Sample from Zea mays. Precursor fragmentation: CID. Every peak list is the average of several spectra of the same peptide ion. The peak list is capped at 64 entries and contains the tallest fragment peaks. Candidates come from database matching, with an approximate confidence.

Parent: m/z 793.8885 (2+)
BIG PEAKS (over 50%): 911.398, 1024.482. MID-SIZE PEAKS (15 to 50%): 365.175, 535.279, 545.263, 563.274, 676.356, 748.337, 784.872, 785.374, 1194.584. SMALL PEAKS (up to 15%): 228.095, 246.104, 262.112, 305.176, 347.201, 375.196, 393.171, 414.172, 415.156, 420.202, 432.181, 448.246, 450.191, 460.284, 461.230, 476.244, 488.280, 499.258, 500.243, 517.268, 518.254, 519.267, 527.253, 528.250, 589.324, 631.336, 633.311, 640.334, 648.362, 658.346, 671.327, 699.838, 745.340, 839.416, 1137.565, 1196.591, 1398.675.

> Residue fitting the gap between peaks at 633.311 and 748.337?
Subtraction gives 115.026, which matches the residue mass of aspartate (D) (115.027).

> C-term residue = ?
Lysine, K.

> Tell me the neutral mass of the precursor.
That works out to 1585.762 Da: (m/z − 1.00728) × 2.

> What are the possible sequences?
STGFGLIYDNVDSAK [very strong, 99%]

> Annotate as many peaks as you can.
228.095 (b3-H2O), 246.104 (b3), 262.112 (internal-GFG), 305.176 (y3), 365.175 (a4), 375.196 (internal-GFGL), 393.171 (b4), 420.202 (y4), 432.181 (b5-H2O), 450.191 (b5), 519.267 (y5), 535.279 (a6), 545.263 (b6-H2O), 563.274 (b6), 633.311 (y6), 648.362 (a7), 658.346 (b7-H2O), 671.327 (y12^2), 676.356 (b7), 699.838 (y13^2), 748.337 (y7), 784.872 (precursor-H2O^2), 785.374 (precursor-H2O^2 isotope), 839.416 (b8), 911.398 (y8), 1024.482 (y9), 1137.565 (y10), 1194.584 (y11), 1398.675 (y13)

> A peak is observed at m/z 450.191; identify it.
Assignment for m/z 450.191: b5, i.e. the first 5 residues (STGFG), charge 1+.

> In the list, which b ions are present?
b3, b4, b5, b6, b7 and b8.

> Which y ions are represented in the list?
y3, y4, y5, y6, y7, y8, y9, y10, y11, y12 and y13.